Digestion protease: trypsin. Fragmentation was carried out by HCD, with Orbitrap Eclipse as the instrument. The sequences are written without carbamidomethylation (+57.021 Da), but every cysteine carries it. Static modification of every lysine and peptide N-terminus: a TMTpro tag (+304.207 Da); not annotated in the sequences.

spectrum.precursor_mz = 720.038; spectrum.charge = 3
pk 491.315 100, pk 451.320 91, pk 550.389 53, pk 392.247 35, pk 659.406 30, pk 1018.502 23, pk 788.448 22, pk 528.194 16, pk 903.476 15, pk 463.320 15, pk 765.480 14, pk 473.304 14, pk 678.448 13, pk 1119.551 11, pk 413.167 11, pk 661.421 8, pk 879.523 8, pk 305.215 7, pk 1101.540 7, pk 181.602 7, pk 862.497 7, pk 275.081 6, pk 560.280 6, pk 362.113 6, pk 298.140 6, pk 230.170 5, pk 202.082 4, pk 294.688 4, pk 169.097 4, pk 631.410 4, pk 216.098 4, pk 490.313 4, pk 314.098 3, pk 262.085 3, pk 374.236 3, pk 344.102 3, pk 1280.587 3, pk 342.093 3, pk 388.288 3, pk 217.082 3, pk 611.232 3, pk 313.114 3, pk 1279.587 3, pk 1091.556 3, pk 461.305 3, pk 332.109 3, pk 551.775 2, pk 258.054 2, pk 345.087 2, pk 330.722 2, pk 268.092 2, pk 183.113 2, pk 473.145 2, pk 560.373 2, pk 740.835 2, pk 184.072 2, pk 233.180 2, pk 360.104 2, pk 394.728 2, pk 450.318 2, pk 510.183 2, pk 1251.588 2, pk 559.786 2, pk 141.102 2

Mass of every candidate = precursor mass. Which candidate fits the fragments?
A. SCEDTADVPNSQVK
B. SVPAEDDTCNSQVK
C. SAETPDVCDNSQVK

Candidate B. Series b and y, matched ions: 7 for A, 13 for B and 7 for C.

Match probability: 99%
Labelled peaks: 451.32 y1 +K; 550.39 y2 +V; 678.45 y3 +Q; 765.48 y4 +S; 879.52 y5 +N; 392.25 b1 +S; 491.32 b2 +V; 659.41 b4 +PA; 788.45 b5 +E; 903.48 b6 +D; 1018.50 b7 +D; 1119.55 b8 +T; 1279.59 b9 +C; 661.42 y3-NH3; 374.24 y4-H2O^2+; 862.50 y5-NH3; 473.30 b2-H2O; 1101.54 b8-H2O; 463.32 a2; 560.37 a3; 631.41 a4; 1091.56 a8; 1251.59 a9; 141.10 PA-CO internal; 169.10 PA internal; 184.07 NS-H2O internal; 202.08 NS internal; 216.10 SQ internal; 217.08 DT internal; 262.09 TC internal; 275.08 CN internal; 298.14 PAE internal; 314.10 DDT-H2O internal; 332.11 DDT internal; 342.09 EDD-H2O internal; 344.10 CNS-H2O internal; 360.10 EDD internal; 362.11 CNS internal; 413.17 PAED internal; 528.19 PAEDD internal; 305.22 tag ion; 1280.59 b9 isotope